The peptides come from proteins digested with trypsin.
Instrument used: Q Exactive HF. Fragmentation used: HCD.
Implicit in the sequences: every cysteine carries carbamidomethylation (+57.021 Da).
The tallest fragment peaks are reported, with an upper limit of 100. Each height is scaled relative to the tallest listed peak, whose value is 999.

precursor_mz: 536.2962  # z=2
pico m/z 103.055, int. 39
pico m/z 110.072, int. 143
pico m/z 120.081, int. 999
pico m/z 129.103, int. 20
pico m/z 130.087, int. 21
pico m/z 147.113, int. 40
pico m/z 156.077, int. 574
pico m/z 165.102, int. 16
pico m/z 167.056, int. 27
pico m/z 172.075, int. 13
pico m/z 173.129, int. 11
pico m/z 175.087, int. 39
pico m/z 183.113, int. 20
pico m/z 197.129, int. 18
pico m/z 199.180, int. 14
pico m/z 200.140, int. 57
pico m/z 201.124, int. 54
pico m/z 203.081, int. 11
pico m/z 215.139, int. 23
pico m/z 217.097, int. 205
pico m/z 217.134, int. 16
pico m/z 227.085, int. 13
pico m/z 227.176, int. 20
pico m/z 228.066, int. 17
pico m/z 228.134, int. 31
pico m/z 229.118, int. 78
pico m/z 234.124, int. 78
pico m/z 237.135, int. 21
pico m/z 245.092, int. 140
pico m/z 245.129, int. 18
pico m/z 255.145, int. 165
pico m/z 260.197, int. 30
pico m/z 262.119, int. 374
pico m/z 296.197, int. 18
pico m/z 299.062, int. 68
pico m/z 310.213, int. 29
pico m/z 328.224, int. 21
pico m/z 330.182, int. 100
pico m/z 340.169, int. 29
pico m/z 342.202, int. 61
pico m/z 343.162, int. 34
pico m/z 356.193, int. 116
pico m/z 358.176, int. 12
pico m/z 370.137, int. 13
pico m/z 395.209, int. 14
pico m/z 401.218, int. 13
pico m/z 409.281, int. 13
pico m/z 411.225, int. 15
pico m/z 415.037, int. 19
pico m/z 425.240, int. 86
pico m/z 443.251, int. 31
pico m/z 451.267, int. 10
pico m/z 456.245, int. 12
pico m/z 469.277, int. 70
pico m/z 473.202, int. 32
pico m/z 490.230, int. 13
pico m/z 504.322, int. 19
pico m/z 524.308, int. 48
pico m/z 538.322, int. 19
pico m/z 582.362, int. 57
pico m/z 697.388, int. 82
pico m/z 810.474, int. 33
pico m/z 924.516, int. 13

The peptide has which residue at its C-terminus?
The residue is histidine (H).

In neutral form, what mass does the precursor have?
(m/z − 1.00728) × 2 = 1070.578 Da.

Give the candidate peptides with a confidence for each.
FNIDILTVH (confidence 99%)

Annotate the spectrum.
110.072 [H immonium], 120.081 [F immonium], 156.077 [y1], 173.129 [int. TV-CO], 183.113 [int. TV-H2O], 197.129 [int. LT-H2O], 199.180 [int. IL-CO], 200.140 [int. NI-CO], 201.124 [int. TV], 215.139 [int. LT], 227.176 [int. IL], 228.134 [int. NI], 229.118 [int. ID], 234.124 [a2], 237.135 [y2-H2O], 245.092 [b2-NH3], 255.145 [y2], 262.119 [b2], 310.213 [int. ILT-H2O], 328.224 [int. ILT], 342.202 [int. IDI], 343.162 [int. NID], 356.193 [y3], 358.176 [b3-NH3], 443.251 [int. DILT], 451.267 [y4-H2O], 456.245 [int. NIDI], 469.277 [y4], 473.202 [b4-NH3], 490.230 [b4], 582.362 [y5], 697.388 [y6], 810.474 [y7], 924.516 [y8]

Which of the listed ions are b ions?
b2 and b4.